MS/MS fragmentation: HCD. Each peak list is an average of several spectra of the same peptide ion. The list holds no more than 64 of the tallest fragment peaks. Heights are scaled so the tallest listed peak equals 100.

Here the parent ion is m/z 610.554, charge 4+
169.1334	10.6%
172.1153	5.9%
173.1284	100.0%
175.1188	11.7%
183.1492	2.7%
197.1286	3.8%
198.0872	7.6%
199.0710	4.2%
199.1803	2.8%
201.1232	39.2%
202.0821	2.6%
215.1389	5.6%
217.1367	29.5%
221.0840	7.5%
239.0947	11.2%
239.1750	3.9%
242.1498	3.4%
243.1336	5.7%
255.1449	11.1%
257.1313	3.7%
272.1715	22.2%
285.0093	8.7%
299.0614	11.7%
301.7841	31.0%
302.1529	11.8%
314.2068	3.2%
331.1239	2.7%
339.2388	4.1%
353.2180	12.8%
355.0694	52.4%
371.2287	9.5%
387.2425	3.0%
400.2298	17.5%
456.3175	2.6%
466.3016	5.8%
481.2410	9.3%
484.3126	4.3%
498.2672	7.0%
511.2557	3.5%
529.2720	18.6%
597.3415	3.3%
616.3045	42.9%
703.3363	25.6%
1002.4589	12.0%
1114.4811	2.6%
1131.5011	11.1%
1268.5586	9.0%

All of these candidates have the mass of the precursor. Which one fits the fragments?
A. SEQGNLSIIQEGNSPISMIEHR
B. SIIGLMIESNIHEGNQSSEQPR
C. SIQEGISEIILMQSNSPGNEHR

It is B, SIIGLMIESNIHEGNQSSEQPR. Matching b and y ions: 1 for A, 13 for B and 2 for C.

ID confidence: 99%
What each peak is: a2 at 173.1284, y1 at 175.1188, b2 at 201.1232, int. SN at 202.0821, int. IE-CO at 215.1389, int. IE at 243.1336, y2-NH3 at 255.1449, y2 at 272.1715, int. GLM at 302.1529, b3 at 314.2068, int. ESN at 331.1239, b4-H2O at 353.2180, b4 at 371.2287, y3 at 400.2298, a5 at 456.3175, b5-H2O at 466.3016, b5 at 484.3126, y4-H2O at 511.2557, y4 at 529.2720, b6-H2O at 597.3415, y5 at 616.3045, y6 at 703.3363, y9 at 1002.4589, y10-NH3 at 1114.4811, y10 at 1131.5011, y11 at 1268.5586